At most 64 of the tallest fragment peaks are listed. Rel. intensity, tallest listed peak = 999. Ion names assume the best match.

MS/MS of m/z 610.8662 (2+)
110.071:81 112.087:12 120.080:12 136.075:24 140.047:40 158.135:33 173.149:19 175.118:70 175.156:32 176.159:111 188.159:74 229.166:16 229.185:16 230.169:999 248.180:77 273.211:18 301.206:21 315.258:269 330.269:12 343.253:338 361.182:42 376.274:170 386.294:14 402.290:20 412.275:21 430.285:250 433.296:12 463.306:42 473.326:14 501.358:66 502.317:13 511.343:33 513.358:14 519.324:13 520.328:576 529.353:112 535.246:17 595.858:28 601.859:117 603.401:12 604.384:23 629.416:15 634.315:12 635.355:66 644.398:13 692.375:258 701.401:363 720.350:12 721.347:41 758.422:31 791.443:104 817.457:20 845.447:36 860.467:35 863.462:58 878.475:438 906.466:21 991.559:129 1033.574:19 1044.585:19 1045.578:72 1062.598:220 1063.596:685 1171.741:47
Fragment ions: 230.169 whole tag, 315.258 a(1), 343.253 b(1), 376.274 y(1), 402.290 a(2), 412.275 b(2)-H2O, 430.285 b(2), 463.306 y(2), 501.358 a(3), 502.317 y(3)-H2O, 511.343 b(3)-H2O, 520.328 y(3), 529.353 b(3), 601.859 p-H2O^2, 635.355 y(4), 692.375 y(5), 701.401 b(5), 758.422 b(6), 791.443 y(6), 817.457 a(7), 845.447 b(7), 860.467 y(7)-H2O, 878.475 y(7)
Peptide matches:
- [TMT6plex]-ISVGDGSK[TMT6plex], 99%
Elemental formula: C47[13C]8H95N11[15N]2O17
Mass error: +0.0 ppm
Matched intensity: 66%
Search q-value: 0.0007
Order taken from the database: none

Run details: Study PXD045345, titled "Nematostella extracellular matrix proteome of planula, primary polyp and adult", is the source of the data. Species of origin: Nematostella vectensis. Sample conditions: material: decellularized mesoglea (extracellular matrix). The protein sample was treated with trypsin for digestion. Measured on Q Exactive.